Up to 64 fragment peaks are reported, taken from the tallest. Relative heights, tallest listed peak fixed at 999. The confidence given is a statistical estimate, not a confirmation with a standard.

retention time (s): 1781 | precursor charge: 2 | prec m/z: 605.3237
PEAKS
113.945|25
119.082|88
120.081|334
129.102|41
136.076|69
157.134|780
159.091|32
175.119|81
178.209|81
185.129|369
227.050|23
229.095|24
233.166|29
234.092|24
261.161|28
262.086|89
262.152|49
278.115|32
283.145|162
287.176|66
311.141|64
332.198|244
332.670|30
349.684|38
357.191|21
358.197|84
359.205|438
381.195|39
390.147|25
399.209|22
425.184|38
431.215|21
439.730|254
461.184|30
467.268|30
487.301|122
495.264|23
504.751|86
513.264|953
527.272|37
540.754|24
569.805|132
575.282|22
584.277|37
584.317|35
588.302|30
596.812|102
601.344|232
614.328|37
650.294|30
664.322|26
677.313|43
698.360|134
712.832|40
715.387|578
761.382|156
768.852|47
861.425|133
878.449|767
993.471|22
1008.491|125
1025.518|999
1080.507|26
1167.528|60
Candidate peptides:
- AIFYNNKPSR - very strong
Mods: none
Elemental formula: C55H84N16O15
Precursor error: +2.2 ppm
Intensity explained: 86%
Bond coverage: 9 of 9
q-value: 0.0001
Peaks accounted for: 175.12 is y1, 262.15 is y2, 359.21 is y3, 487.30 is y4, 601.34 is y5, 715.39 is y6, 358.20 is y6(2+), 878.45 is y7, 439.73 is y7(2+), 1025.52 is y8, 513.26 is y8(2+), 569.81 is y9(2+), 185.13 is b2, 332.20 is b3, 495.26 is b4, 584.32 is y5-17, 698.36 is y6-17, 349.68 is y6-17(2+), 861.43 is y7-17, 431.22 is y7-17(2+), 1008.49 is y8-17, 504.75 is y8-17(2+), 157.13 is a2, 467.27 is a4, 596.81 is p-17(2+), 229.10 is internal-NN, 233.17 is internal-IF-28, 261.16 is internal-IF, 278.12 is internal-YN, 283.15 is internal-FY-28, 311.14 is internal-FY, 357.19 is internal-NNK, 425.18 is internal-FYN, 120.08 is imm F, 136.08 is imm Y
Apparently also in the isolation window: TC[+57.0215]QAWSSMTPHQHSR [z=3] - 262.09 is b2, 390.15 is b3, 399.21 is y3, 461.18 is b4, 527.27 is y4, 761.38 is y6, 993.47 is y8, 1080.51 is y9

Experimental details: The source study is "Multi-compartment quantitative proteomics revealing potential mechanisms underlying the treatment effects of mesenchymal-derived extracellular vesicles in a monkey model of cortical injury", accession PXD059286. Sample source (organism): Macaca mulatta. Protease: trypsin. Run on Orbitrap Fusion Lumos, fragmented with HCD.